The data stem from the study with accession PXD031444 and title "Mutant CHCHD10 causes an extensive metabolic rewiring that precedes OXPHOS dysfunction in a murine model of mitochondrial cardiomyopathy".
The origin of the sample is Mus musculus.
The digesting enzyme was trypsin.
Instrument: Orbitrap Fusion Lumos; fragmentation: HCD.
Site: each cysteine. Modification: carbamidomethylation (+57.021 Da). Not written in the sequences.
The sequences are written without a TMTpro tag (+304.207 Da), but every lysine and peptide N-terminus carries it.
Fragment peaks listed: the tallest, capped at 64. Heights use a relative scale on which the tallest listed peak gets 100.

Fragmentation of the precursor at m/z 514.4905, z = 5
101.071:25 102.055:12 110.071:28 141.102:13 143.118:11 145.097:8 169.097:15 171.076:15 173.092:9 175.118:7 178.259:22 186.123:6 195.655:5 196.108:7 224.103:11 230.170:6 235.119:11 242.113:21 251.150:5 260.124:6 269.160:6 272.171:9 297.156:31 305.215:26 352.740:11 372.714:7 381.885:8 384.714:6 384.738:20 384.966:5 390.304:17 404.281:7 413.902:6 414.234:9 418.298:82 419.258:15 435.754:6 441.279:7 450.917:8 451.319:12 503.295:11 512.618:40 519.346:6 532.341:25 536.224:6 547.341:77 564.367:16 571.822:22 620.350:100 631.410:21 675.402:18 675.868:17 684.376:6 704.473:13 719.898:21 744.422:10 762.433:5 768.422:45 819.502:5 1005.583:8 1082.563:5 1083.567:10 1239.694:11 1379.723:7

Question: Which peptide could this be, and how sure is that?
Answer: LEQSTAVPAQPHWDKPR
Certainty: 99%
Next best: -

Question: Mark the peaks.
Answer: y7++ = 620.350 | b1+ = 418.298 | b2+ = 547.341 | y10++ = 768.422 | y10+++ = 512.618 | int PAQ = 297.156 | immonium H = 110.071 | tag ion = 305.215 | immonium Q = 101.071 | y6++ = 571.822 | int STA-H2O = 242.113 | y9++ = 719.898 | b3+ = 675.402 | a1+ = 390.304 | y8-NH3++ = 675.868 | int PA = 169.097 | y3+ = 704.473 | int PA-CO = 141.102 | immonium E = 102.055 | y7+ = 1239.694 | y3++ = 352.740 | int PH = 235.119 | y5++ = 503.295 | b4-H2O+ = 744.422 | y2+ = 272.171 | y7+++ isotope = 414.234 | int TA = 173.092 | y5+ = 1005.583 | int TA-CO = 145.097 | y1+ = 175.118 | y8++ = 684.376 | a2+ = 519.346 | int STA = 260.124 | y7+++ = 413.902 | int PHWD = 536.224 | b4+ = 762.433 | y4+ = 819.502

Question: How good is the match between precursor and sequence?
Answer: The calculated m/z equals 514.4894; accordingly, the error equals +2.2 ppm.

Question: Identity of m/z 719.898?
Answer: Identity of m/z 719.898: y9++ - the last 9 residues (AQPHWDKPR), charge 2+.

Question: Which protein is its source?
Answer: Presequence protease, mitochondrial (Pitrm1, Q8K411), residues 291 to 307.

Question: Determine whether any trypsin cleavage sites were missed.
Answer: No.